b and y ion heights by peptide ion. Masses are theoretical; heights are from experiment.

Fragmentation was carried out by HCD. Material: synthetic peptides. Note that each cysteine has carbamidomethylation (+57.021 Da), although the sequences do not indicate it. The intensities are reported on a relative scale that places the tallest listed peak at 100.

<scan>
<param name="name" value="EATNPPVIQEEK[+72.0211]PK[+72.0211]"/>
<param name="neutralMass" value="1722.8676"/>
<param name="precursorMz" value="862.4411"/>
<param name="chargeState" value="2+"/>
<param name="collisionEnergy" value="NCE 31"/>
<mz_array>201.087 302.135 416.178 513.230 606.330 610.283 645.345 654.856 774.388 822.436 902.447 1015.531 1114.599 1211.652 1308.705 1422.747 1523.795</mz_array>
<intensity_array>18 8 10 3 7 1 7 100 7 1 8 12 3 29 44 1 1</intensity_array>
<ion>"b(2)" "b(3)" "b(4)" "b(5)" "y(9)^2" "b(6)" "y(4)" "y(10)^2" "y(5)" "b(8)" "y(6)" "y(7)" "y(8)" "y(9)" "y(10)" "y(11)" "y(12)"</ion>
</scan>

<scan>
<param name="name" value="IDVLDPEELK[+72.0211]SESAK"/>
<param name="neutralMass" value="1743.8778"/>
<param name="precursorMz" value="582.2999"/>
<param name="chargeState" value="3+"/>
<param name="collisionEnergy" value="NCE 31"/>
<mz_array>147.113 218.150 229.118 305.182 328.187 417.732 434.225 441.271 482.253 521.257 556.298 595.301 652.814 653.350 721.373 782.393 816.404 834.457 911.436 963.499 1024.520 1092.542 1189.595 1224.636 1304.622 1417.706</mz_array>
<intensity_array>52 9 46 18 49 20 9 18 3 100 22 31 3 6 52 7 9 22 12 26 3 5 14 2 5 2</intensity_array>
<ion>"y(1)" "y(2)" "b(2)" "y(3)" "b(3)" "y(7)^2" "y(4)" "b(4)" "y(8)^2" "y(5)" "b(5)" "y(10)^2" "y(11)^2" "b(6)" "y(6)" "b(7)" "y(14)^2" "y(7)" "b(8)" "y(8)" "b(9)" "y(9)" "y(10)" "b(10)" "y(11)" "y(12)"</ion>
</scan>

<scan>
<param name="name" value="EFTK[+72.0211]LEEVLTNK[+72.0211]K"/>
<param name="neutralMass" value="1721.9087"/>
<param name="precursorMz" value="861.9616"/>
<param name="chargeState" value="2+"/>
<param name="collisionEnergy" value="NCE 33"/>
<mz_array>147.113 277.118 347.229 378.166 461.272 562.320 578.282 675.404 691.366 774.472 820.409 903.515 949.451 1032.557 1145.641 1345.757 1446.805</mz_array>
<intensity_array>10 21 48 5 45 82 7 68 7 29 5 38 4 100 78 20 13</intensity_array>
<ion>"y(1)" "b(2)" "y(2)" "b(3)" "y(3)" "y(4)" "b(4)" "y(5)" "b(5)" "y(6)" "b(6)" "y(7)" "b(7)" "y(8)" "y(9)" "y(10)" "y(11)"</ion>
</scan>

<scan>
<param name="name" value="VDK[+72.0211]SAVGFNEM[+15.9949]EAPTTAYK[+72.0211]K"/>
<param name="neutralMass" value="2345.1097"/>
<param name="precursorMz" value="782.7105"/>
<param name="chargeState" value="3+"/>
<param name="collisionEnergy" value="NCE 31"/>
<mz_array>147.113 215.103 287.148 347.229 365.193 415.219 438.727 440.742 476.261 502.251 510.292 560.269 573.288 581.329 614.300 672.356 678.821 682.377 698.308 729.378 733.827 735.843 837.888 876.446 880.477 887.422 951.515 966.456 990.489 1000.451 1080.557 1100.509 1119.532 1227.593 1356.635 1395.610 1466.647 1470.678 1617.746</mz_array>
<intensity_array>12 5 1 26 1 23 1 22 2 7 23 5 20 12 2 13 2 12 1 4 1 1 1 5 100 1 23 1 2 1 14 1 5 6 2 1 1 1 1</intensity_array>
<ion>"y(1)" "b(2)" "b(5)^2" "y(2)" "b(7)^2" "b(3)" "b(8)^2" "y(7)^2" "y(8)^2" "b(4)" "y(3)" "b(10)^2" "b(5)" "y(4)" "y(10)^2" "b(6)" "y(11)^2" "y(5)" "b(12)^2" "b(7)" "b(13)^2" "y(12)^2" "y(14)^2" "b(8)" "y(7)" "y(15)^2" "y(8)" "y(17)^2" "b(9)" "b(18)^2" "y(9)" "b(19)^2" "b(10)" "y(10)" "y(11)" "b(12)" "b(13)" "y(12)" "y(13)"</ion>
</scan>

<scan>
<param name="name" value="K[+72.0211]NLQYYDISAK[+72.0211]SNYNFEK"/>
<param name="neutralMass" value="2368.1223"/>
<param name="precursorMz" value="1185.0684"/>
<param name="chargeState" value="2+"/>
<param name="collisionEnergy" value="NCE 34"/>
<mz_array>276.155 315.166 423.224 428.250 537.267 556.309 700.330 814.373 901.405 1101.521 1259.590 1372.674 1650.765 1813.828</mz_array>
<intensity_array>20 100 11 65 12 16 14 15 37 16 34 18 24 10</intensity_array>
<ion>"y(2)" "b(2)" "y(3)" "b(3)" "y(4)" "b(4)" "y(5)" "y(6)" "y(7)" "y(8)" "y(10)" "y(11)" "y(13)" "y(14)"</ion>
</scan>

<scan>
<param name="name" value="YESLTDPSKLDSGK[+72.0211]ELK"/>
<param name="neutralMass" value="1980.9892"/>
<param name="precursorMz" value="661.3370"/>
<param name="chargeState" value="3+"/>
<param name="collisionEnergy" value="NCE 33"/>
<mz_array>147.113 260.197 293.113 295.181 380.145 389.239 545.311 588.827 637.354 646.377 694.867 733.409 745.391 801.933 845.449 848.436 909.970 961.520 1089.615 1176.647 1273.700 1388.727 1489.774</mz_array>
<intensity_array>21 23 65 2 22 5 9 10 100 8 15 34 22 15 96 39 20 43 11 11 43 5 6</intensity_array>
<ion>"y(1)" "y(2)" "b(2)" "y(4)^2" "b(3)" "y(3)" "y(9)^2" "y(10)^2" "y(11)^2" "y(5)" "y(12)^2" "y(6)" "y(13)^2" "y(14)^2" "y(15)^2" "y(7)" "y(16)^2" "y(8)" "y(9)" "y(10)" "y(11)" "y(12)" "y(13)"</ion>
</scan>

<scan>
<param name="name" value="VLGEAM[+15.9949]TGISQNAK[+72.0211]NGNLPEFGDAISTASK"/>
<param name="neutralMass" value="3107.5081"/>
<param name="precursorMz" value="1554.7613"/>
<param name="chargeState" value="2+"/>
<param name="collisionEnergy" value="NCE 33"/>
<mz_array>147.113 234.145 305.182 406.230 493.262 606.346 677.383 718.344 775.365 792.410 849.431 888.450 996.500 1222.595 1288.620 1335.679 1449.722 1506.743 1620.786</mz_array>
<intensity_array>5 14 14 17 51 13 28 6 7 7 33 12 28 100 6 11 5 12 9</intensity_array>
<ion>"y(1)" "y(2)" "y(3)" "y(4)" "y(5)" "y(6)" "y(7)" "b(7)" "b(8)" "y(8)" "y(9)" "b(9)" "y(10)" "y(12)" "b(13)" "y(13)" "y(14)" "y(15)" "y(16)"</ion>
</scan>

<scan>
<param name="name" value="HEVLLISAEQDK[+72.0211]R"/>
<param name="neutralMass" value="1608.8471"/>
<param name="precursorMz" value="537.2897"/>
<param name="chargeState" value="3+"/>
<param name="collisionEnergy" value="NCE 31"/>
<mz_array>175.119 188.121 240.134 245.635 267.109 296.676 309.664 353.218 366.177 374.185 375.235 396.734 409.704 453.220 479.261 490.262 496.774 509.762 566.304 592.345 618.317 618.321 705.429 747.363 792.461 818.400 863.499 905.432 992.541 1018.516 1235.627</mz_array>
<intensity_array>30 1 2 1 19 3 3 1 25 3 59 7 5 4 52 33 2 1 1 100 54 54 20 47 5 27 2 44 1 5 1</intensity_array>
<ion>"y(1)" "y(2)^2" "b(4)^2" "y(3)^2" "b(2)" "b(5)^2" "y(4)^2" "b(6)^2" "b(3)" "y(5)^2" "y(2)" "b(7)^2" "y(6)^2" "y(7)^2" "b(4)" "y(3)" "b(9)^2" "y(8)^2" "y(9)^2" "b(5)" "b(11)^2" "y(4)" "b(6)" "y(5)" "b(7)" "y(6)" "b(8)" "y(7)" "b(9)" "y(8)" "b(11)"</ion>
</scan>

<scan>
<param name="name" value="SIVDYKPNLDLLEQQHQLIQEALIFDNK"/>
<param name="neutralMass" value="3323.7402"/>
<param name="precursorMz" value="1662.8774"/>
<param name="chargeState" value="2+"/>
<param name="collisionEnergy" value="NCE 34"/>
<mz_array>147.113 201.123 376.183 415.219 523.251 636.335 749.419 949.499 1077.557</mz_array>
<intensity_array>14 100 18 84 73 34 32 23 35</intensity_array>
<ion>"y(1)" "b(2)" "y(3)" "b(4)" "y(4)" "y(5)" "y(6)" "y(8)" "y(9)"</ion>
</scan>

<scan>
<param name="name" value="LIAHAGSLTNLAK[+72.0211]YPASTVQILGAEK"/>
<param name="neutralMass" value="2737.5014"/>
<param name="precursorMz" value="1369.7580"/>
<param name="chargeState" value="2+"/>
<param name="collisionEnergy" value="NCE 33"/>
<mz_array>147.113 276.155 404.214 435.271 506.309 517.298 563.330 630.382 650.362 758.441 763.446 864.494 958.557 978.537 1045.589 1091.621 1162.658 1213.679 1362.774 1376.742 1525.837 1647.895</mz_array>
<intensity_array>25 17 99 46 72 74 26 48 39 30 33 21 24 59 22 52 67 100 66 33 41 23</intensity_array>
<ion>"y(1)" "y(2)" "y(4)" "b(4)" "b(5)" "y(5)" "b(6)" "y(6)" "b(7)" "y(7)" "b(8)" "b(9)" "y(9)" "b(10)" "y(10)" "b(11)" "b(12)" "y(12)" "b(13)" "y(13)" "b(14)" "y(15)"</ion>
</scan>

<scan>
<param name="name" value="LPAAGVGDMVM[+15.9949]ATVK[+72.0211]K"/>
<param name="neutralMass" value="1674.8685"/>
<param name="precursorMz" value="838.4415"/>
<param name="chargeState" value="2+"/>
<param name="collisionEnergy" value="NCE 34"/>
<mz_array>147.113 211.144 282.181 347.229 353.218 410.240 446.297 509.308 547.345 566.330 618.382 681.357 765.417 781.899 812.397 864.486 911.466 995.526 1058.501 1110.553 1129.538 1167.575 1266.643 1323.665 1329.654 1394.702 1465.739</mz_array>
<intensity_array>23 60 49 100 24 20 20 13 26 2 27 7 18 18 7 9 13 14 4 10 3 57 10 28 3 16 21</intensity_array>
<ion>"y(1)" "b(2)" "b(3)" "y(2)" "b(4)" "b(5)" "y(3)" "b(6)" "y(4)" "b(7)" "y(5)" "b(8)" "y(6)" "y(15)^2" "b(9)" "y(7)" "b(10)" "y(8)" "b(11)" "y(9)" "b(12)" "y(10)" "y(11)" "y(12)" "b(14)" "y(13)" "y(14)"</ion>
</scan>

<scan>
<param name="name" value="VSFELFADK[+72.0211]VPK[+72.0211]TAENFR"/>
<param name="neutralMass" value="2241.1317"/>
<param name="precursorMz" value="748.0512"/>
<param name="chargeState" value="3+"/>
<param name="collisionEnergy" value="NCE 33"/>
<mz_array>175.119 187.108 322.187 334.176 369.182 436.230 463.219 469.241 517.767 565.273 567.301 576.303 636.310 723.371 737.358 794.408 909.435 937.474 1034.517 1034.526 1109.551 1133.595 1208.620 1333.711 1448.738 1519.775 1666.844</mz_array>
<intensity_array>3 2 1 1 1 5 4 2 40 4 1 4 8 3 27 2 5 10 100 100 3 4 1 1 1 1 1</intensity_array>
<ion>"y(1)" "b(2)" "y(2)" "b(3)" "y(6)^2" "y(3)" "b(4)" "y(7)^2" "y(8)^2" "y(4)" "y(9)^2" "b(5)" "y(5)" "b(6)" "y(6)" "b(7)" "b(8)" "y(7)" "b(17)^2" "y(8)" "b(9)" "y(9)" "b(10)" "y(10)" "y(11)" "y(12)" "y(13)"</ion>
</scan>

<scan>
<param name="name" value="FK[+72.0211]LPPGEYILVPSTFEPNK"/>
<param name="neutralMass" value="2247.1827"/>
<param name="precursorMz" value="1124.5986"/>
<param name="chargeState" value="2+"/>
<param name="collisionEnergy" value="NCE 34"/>
<mz_array>147.113 261.156 348.192 358.208 461.276 487.251 634.320 894.464 919.452 1018.520 1131.604 1244.688 1407.752 1690.869 1787.921</mz_array>
<intensity_array>11 13 74 89 17 4 4 47 100 17 14 8 9 10 12</intensity_array>
<ion>"y(1)" "y(2)" "b(2)" "y(3)" "b(3)" "y(4)" "y(5)" "y(16)^2" "y(8)" "y(9)" "y(10)" "y(11)" "y(12)" "y(15)" "y(16)"</ion>
</scan>